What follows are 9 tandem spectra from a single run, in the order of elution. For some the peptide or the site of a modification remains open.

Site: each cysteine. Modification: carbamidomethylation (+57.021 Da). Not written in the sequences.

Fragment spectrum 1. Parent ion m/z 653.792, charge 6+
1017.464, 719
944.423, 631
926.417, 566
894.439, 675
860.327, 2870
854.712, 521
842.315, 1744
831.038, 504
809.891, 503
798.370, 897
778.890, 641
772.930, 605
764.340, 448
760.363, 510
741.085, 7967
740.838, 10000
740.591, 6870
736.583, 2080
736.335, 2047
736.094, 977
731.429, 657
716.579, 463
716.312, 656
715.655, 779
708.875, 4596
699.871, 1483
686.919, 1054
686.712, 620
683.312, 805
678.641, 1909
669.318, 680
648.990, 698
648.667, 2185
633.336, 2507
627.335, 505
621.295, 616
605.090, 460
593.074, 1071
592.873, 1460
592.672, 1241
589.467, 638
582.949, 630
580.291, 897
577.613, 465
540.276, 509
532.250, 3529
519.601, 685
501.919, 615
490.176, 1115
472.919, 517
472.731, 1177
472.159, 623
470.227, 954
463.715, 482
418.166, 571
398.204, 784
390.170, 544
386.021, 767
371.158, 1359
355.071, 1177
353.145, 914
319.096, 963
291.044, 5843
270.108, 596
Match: SGDETPGSEVPGDKAAEEQGDDQDSEKSKPAGSDGERR (confidence 90%)
Elemental formula: C154H245N49O71
Bond coverage: 12 of 37
Assigned peaks: y9++ = 472.731; y11++ = 580.291; y14+++ = 501.919; y15++ = 809.891; y16+++ = 582.949; y17+++ = 621.295; y19++ = 1017.464; y19+++ = 678.641; y21+++ = 764.340; y23+++ = 831.038; y24+++ = 854.712; b5 = 490.176; b9 = 860.327; b5-H2O = 472.159; b9-H2O = 842.315; b16-H2O++ = 740.838; internal-PGD = 270.108; internal-PGSE = 371.158; internal-PGDK = 398.204; internal-PGSEV = 470.227; internal-PGDKAA = 540.276

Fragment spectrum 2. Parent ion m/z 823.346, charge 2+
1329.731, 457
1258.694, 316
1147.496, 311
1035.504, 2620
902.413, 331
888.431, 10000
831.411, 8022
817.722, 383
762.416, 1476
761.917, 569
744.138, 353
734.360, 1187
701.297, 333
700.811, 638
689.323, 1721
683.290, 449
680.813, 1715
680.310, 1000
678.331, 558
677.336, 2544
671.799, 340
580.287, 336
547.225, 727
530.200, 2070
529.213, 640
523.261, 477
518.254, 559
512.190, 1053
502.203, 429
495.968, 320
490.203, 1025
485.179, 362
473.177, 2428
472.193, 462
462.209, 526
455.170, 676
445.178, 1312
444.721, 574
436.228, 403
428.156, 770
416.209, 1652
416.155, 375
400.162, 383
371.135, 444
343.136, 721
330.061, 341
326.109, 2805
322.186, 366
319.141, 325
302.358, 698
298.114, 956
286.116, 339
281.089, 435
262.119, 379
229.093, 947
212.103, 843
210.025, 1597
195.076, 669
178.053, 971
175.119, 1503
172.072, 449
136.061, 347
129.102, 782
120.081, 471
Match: no reliable match

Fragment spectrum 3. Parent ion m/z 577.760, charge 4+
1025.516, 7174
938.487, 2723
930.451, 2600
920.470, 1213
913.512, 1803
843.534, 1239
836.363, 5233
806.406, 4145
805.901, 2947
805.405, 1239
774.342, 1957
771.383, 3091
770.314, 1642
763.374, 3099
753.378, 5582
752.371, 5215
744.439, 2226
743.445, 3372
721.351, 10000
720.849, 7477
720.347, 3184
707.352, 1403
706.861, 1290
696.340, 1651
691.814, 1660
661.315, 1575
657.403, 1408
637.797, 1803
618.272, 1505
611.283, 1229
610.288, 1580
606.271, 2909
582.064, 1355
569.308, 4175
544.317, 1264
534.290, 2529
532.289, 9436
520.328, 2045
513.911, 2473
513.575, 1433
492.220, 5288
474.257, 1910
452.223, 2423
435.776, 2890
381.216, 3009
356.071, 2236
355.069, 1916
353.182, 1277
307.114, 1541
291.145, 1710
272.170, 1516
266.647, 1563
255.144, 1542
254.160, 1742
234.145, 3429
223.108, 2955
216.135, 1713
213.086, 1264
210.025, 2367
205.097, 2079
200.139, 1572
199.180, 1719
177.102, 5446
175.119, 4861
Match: YRGDYDRFYGRDYEYNR (confidence 90%)
Elemental formula: C103H138N30O32
Bond coverage: 6 of 16
Assigned peaks: y1 = 175.119; y3 = 452.223; y9++ = 618.272; y10++ = 691.814; y11+++ = 513.575; y13+++ = 606.271; b4 = 492.220; b6 = 770.314; b12-NH3++ = 774.342; y11+++ 13C = 513.911

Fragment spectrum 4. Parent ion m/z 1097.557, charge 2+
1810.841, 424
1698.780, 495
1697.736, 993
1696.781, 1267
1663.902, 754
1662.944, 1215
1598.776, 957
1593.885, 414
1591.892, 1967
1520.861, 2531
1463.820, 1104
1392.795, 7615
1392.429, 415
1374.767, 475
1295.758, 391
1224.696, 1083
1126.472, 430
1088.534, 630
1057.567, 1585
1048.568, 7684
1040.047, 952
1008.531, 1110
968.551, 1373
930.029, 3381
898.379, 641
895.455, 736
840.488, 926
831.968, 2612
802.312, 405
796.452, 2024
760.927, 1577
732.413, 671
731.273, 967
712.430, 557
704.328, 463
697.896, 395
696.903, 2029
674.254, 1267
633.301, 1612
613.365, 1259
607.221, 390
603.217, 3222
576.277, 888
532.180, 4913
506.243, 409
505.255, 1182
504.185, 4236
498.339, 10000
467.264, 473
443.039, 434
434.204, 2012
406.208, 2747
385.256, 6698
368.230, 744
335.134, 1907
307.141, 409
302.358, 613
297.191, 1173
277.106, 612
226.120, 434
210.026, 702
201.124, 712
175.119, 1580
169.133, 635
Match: none found

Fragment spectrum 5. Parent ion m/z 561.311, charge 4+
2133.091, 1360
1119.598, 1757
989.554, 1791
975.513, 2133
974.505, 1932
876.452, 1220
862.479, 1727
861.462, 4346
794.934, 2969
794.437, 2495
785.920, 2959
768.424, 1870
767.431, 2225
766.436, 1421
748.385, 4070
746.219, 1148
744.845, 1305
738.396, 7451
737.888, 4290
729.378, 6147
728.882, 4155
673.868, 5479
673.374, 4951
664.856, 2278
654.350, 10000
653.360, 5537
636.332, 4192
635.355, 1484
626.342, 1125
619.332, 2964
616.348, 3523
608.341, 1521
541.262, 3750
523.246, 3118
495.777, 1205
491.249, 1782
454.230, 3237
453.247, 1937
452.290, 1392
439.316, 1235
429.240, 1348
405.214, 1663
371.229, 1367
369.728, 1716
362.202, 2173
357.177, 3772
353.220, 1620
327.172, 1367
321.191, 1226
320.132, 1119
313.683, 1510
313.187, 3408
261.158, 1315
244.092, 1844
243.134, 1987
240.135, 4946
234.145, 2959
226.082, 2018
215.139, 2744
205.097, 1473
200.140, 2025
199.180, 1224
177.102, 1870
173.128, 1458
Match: NELLSPLKDSDEIRSLWVK (confidence 25%)
Assigned peaks: y12++ = 738.396; y13++ = 794.934; b2 = 244.092; b3 = 357.177; b6 = 654.350; b7 = 767.431; b2-H2O = 226.082; b6-H2O = 636.332

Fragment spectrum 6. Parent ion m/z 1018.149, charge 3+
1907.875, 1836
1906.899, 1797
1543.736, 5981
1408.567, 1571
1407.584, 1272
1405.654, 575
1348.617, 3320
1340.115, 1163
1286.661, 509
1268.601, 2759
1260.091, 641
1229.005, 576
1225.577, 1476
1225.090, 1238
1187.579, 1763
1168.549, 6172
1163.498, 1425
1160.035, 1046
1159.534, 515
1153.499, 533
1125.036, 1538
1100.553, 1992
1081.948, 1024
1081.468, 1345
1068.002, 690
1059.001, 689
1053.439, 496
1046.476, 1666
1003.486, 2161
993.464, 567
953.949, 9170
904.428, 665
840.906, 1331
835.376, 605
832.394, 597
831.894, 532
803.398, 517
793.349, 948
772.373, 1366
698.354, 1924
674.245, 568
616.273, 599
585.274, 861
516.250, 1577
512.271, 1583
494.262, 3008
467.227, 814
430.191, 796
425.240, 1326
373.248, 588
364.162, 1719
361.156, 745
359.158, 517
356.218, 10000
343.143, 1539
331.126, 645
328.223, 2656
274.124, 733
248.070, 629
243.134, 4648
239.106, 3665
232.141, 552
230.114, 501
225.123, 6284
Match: EKEQCCVSLAAGLPHFSSGIFRCWGR (confidence 25%)
Assigned peaks: y2 = 232.141; y10 = 1225.577; b14 = 1543.736; b14++ = 772.373; b15++ = 840.906; b21++ = 1160.035; y20-H2O++ = 1100.553; b15-H2O++ = 831.894; b15-NH3++ = 832.394

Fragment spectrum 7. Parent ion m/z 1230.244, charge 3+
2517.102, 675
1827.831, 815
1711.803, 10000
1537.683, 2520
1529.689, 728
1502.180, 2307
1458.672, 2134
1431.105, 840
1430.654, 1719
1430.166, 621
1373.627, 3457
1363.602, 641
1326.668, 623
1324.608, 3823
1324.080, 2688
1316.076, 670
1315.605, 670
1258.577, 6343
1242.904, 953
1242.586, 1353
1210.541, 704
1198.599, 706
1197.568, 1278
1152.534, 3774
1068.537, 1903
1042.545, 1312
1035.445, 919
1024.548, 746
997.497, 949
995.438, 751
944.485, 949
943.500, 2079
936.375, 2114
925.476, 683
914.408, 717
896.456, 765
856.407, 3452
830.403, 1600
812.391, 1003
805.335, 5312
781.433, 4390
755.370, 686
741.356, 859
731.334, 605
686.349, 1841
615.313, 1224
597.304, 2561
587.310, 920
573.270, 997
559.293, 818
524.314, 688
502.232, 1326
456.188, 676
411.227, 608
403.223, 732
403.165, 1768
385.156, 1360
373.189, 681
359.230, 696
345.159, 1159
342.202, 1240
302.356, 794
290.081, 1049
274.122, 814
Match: VLECLASGIVMPDGSGIYDPCEKEATDAIGHLDR (confidence 99%)
Elemental formula: C156H250N42O55S3
Bond coverage: 19 of 33
Assigned peaks: y3 = 403.223; y5 = 597.304; y7 = 781.433; y8 = 896.456; y9 = 997.497; y10 = 1068.537; y11 = 1197.568; y15 = 1711.803; y15++ = 856.407; y17++ = 995.438; y21++ = 1152.534; y23++ = 1258.577; y24++ = 1324.080; y25++ = 1373.627; y26++ = 1430.166; y27++ = 1458.672; y28++ = 1502.180; y29++ = 1537.683; b3 = 342.202; b4 = 502.232; b5 = 615.313; b6 = 686.349; b8 = 830.403; b9 = 943.500; b10 = 1042.545; y24-NH3++ = 1315.605; b7-H2O = 755.370; b8-H2O = 812.391; b9-H2O = 925.476; b10-H2O = 1024.548; internal-CL = 274.122; internal-EC = 290.081; internal-CLA = 345.159; internal-LEC = 403.165

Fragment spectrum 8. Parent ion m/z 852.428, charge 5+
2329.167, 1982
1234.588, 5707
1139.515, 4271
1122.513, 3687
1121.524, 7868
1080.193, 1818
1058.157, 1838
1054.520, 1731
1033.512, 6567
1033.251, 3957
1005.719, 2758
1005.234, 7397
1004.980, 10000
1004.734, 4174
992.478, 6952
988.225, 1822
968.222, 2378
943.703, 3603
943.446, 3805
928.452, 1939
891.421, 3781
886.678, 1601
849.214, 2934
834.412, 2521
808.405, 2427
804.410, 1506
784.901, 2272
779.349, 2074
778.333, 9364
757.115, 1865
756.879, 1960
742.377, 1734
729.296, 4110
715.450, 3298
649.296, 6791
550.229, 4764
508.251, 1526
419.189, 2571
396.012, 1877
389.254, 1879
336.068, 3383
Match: unassigned

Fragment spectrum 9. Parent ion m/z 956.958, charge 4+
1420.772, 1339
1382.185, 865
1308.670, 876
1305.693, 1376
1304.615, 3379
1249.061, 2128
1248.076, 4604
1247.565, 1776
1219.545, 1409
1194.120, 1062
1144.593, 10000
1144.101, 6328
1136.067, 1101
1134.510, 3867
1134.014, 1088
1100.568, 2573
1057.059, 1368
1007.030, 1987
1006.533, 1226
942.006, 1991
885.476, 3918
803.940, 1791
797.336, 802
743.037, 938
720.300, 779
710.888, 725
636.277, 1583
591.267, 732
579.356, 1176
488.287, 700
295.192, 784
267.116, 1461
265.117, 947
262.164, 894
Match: YMNNITYYFDNVSSTELYSVDQELLKDYIKR (confidence 90%)
Elemental formula: C173H258N40O56S
Bond coverage: 10 of 30
Assigned peaks: y4 = 579.356; y11 = 1420.772; y11++ = 710.888; y13++ = 803.940; y14++ = 885.476; y15++ = 942.006; y16++ = 1006.533; y17++ = 1057.059; y18++ = 1100.568; y19++ = 1144.101; b5 = 636.277; b6-NH3 = 720.300; a2 = 267.116; y16++ 13C = 1007.030

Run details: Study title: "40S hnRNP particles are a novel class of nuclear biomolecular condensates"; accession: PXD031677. Sampled organism(s): Homo sapiens. Peptides were produced with trypsin as the protease.